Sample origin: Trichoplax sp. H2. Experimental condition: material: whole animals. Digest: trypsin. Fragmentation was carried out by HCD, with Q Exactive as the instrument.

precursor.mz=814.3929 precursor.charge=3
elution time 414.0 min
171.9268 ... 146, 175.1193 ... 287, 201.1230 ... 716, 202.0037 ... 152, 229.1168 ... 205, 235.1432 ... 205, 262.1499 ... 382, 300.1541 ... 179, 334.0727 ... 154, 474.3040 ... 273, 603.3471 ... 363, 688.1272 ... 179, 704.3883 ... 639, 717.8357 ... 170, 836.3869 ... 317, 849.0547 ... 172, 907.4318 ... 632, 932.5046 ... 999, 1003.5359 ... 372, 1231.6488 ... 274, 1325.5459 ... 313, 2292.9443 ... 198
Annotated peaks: 175.1193 = y1, 201.1230 = int(DL-CO), 229.1168 = int(DL), 235.1432 = a2, 262.1499 = y2, 300.1541 = int(DIA), 474.3040 = y4, 603.3471 = y5, 704.3883 = y6, 932.5046 = y8, 1003.5359 = y9, 1231.6488 = y11, 1325.5459 = b11
Possible peptides:
1. VYDFNDDDLIDIADLTELVSR: 0.90
Mods: none
Formula: C107H165N25O40
Theoretical neutral mass: 2440.1646 Da
Precursor error: -3.1 ppm
Explained intensity: 71%
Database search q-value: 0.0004
Precursor neutral mass: 2440.157 Da
Order not fixed by the main ion series: V1-I10, D14-L15, L18-V19